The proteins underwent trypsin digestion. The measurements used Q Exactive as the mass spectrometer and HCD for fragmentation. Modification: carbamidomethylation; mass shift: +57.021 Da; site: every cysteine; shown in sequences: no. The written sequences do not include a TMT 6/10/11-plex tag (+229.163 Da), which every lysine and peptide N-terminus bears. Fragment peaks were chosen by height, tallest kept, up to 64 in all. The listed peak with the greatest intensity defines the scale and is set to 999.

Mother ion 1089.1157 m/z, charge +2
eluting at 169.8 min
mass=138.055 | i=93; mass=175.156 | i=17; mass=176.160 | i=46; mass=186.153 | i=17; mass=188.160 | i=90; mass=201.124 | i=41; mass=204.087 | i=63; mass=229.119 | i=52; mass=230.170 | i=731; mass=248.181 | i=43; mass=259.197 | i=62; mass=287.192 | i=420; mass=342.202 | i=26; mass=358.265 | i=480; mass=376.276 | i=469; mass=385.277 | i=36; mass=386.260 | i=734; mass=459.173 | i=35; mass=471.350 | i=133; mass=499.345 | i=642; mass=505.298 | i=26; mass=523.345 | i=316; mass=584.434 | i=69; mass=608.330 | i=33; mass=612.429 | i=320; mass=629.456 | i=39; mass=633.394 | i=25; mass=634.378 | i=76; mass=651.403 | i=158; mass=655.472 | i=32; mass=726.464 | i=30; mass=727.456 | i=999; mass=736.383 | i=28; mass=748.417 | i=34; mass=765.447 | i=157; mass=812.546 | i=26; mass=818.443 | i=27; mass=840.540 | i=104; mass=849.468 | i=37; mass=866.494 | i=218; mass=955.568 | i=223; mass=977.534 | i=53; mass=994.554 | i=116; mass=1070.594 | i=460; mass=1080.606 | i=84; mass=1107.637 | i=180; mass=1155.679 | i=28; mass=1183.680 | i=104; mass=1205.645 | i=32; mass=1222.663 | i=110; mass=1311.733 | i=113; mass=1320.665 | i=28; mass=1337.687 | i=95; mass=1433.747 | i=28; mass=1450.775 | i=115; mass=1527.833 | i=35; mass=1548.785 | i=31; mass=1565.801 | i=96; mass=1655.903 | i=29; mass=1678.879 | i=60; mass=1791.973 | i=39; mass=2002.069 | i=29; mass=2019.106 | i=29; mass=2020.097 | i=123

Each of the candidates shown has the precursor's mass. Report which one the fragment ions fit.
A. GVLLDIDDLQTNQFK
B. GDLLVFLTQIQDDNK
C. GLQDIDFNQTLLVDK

A = GVLLDIDDLQTNQFK. Number of matched b and y ions: 23 for A, 4 for B and 2 for C.

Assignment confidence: very high
Identified fragments:
* 201.12 = internal LD-28
* 229.12 = internal LD
* 230.17 = tag ion
* 259.20 = a1
* 287.19 = b1
* 342.20 = internal LLD
* 358.27 = a2
* 376.28 = y1
* 386.26 = b2
* 459.17 = internal DIDD
* 471.35 = a3
* 499.35 = b3
* 523.35 = y2
* 584.43 = a4
* 612.43 = b4
* 633.39 = y3-18
* 634.38 = y3-17
* 651.40 = y3
* 727.46 = b5
* 748.42 = y4-17
* 765.45 = y4
* 812.55 = a6
* 840.54 = b6
* 849.47 = y5-17
* 866.49 = y5
* 955.57 = b7
* 977.53 = y6-17
* 994.55 = y6
* 1070.59 = b8
* 1080.61 = parent-17(2+)
* 1107.64 = y7
* 1155.68 = a9
* 1183.68 = b9
* 1205.65 = y8-17
* 1222.66 = y8
* 1311.73 = b10
* 1320.67 = y9-17
* 1337.69 = y9
* 1433.75 = y10-17
* 1450.78 = y10
* 1548.79 = y11-17
* 1565.80 = y11
* 1678.88 = y12
* 1791.97 = y13